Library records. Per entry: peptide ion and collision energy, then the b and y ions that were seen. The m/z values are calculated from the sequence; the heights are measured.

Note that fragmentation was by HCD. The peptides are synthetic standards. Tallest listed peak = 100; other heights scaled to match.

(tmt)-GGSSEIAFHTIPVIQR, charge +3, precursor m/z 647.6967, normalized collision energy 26
175.119	2	y1
482.290	9	y8++
555.825	2	y9++
558.288	13	b9++
591.343	2	y10++
608.812	15	b10++
612.383	22	y5
647.885	100	y11++
665.354	8	b11++
725.467	8	y6
760.404	3	b6
763.414	1	b13++
826.515	16	y7
831.441	9	b7
883.986	1	b15++
963.573	5	y8
978.509	11	b8
1110.642	2	y9

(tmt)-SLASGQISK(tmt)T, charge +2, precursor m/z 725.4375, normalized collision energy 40
317.202	100	b1
430.286	77	b2
477.323	28	y2
501.323	63	b3
564.355	61	y3
588.355	45	b4
645.377	29	b5
665.908	18	b9++
677.440	27	y4
773.435	95	b6
805.498	6	y5
862.520	22	y6
886.520	43	b7
949.552	37	y7
973.552	23	b8
1020.589	30	y8
1133.673	15	y9

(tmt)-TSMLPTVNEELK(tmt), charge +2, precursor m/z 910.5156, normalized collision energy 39
331.218	24	b1
376.276	46	y1
418.250	51	b2
489.360	30	y2
549.290	100	b3
579.832	2	y8++
618.402	17	y3
662.374	64	b4
747.445	9	y4
759.427	3	b5
860.475	9	b6
861.488	19	y5
959.543	5	b7
960.556	8	y6
1061.604	4	y7
1073.586	3	b8
1158.657	41	y8
1202.629	4	b9
1271.741	5	y9
1331.671	4	b10
1402.781	1	y10
1444.755	2	b11
1489.813	3	y11

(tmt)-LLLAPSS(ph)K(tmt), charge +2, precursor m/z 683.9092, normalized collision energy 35
343.254	81	b1
364.183	1	y4++
376.276	29	y1
456.338	81	b2
569.422	83	b3
640.460	100	b4
727.359	9	y4
737.512	2	b5
798.396	3	y5
824.544	3	b6
911.480	1	y6

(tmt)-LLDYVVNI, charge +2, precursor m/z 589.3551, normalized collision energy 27
132.102	4	y1
246.145	46	y2
345.213	8	y3
456.338	2	b2
571.365	12	b3
734.429	45	b4
833.497	100	b5
932.565	63	b6
1046.608	7	b7

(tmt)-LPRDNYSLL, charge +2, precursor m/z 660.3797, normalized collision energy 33
132.102	12	y1
245.186	28	y2
332.218	4	y3
343.254	79	b1
356.221	86	b4++
413.243	19	b5++
489.256	1	y8++
494.774	18	b6++
495.281	9	y4
538.290	89	b7++
594.832	100	b8++
596.408	2	b3
609.324	2	y5
711.435	9	b4
825.478	2	b5
977.505	37	y8
988.541	4	b6
1075.573	10	b7
1188.657	3	b8

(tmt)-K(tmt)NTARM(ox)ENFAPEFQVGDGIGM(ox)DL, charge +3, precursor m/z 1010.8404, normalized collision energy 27
247.129	4	y2
394.164	11	y3
451.186	21	y4
564.270	4	y5
621.291	11	y6
653.371	7	b7++
710.393	7	b8++
736.318	4	y7
783.927	25	b9++
793.340	25	y8
819.445	100	b10++
892.408	14	y9
932.493	43	b12++
1006.027	21	b13++
1020.467	4	y10
1070.057	50	b14++
1119.591	54	b15++
1148.101	14	b16++
1205.615	29	b17++
1234.126	29	b18++
1290.668	21	b19++
1319.178	11	b20++
1393.630	7	y13

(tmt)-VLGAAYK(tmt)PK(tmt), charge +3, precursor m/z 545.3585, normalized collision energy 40
237.168	2	y2++
329.239	38	b1
376.276	53	y1
415.797	5	y3++
442.323	15	b2
473.328	100	y2
497.328	6	y4++
499.344	10	b3
532.847	7	y5++
568.366	4	y6++
570.381	15	b4
581.373	16	b7++
596.876	16	y7++
641.418	20	b5
653.418	35	y8++
804.482	14	b6
1192.745	3	y7

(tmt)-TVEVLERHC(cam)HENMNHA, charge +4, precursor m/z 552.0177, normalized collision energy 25
227.114	8	y2
341.157	4	y3
426.674	9	y7++
430.286	4	b2
435.849	4	y10+++
451.910	3	b9+++
497.596	19	b10+++
506.690	10	y8++
516.558	10	y12+++
540.610	42	b11+++
549.581	30	y13+++
559.329	36	b3
578.625	18	b12+++
586.240	16	y5
597.346	14	b8++
622.305	7	b13+++
658.397	13	b4
660.319	100	b14+++
677.361	19	b9++
706.005	7	b15+++
715.283	15	y6
717.791	10	y11++
745.890	10	b10++
774.333	14	y12++
810.412	4	b11++
823.867	5	y13++
852.342	4	y7
888.389	3	y14++

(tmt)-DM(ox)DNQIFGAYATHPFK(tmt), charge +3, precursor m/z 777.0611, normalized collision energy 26
310.702	3	y3++
345.197	4	b1
376.276	14	y1
379.232	15	y4++
429.755	5	y5++
465.274	6	y6++
523.344	7	y2
546.806	5	y7++
582.324	1	y8++
607.260	4	b3
610.835	4	y9++
620.397	100	y3
684.369	4	y10++
721.302	1	b4
740.911	2	y11++
757.456	11	y4
849.361	10	b5
855.393	17	b13++
858.503	12	y5
861.962	5	y13++
929.541	8	y6
962.445	14	b6
1092.604	3	y7
1109.513	6	b7
1166.535	3	b8
1220.662	3	y9
1237.572	10	b9
1367.731	3	y10
1400.635	3	b10
1471.672	3	b11
1572.720	6	b12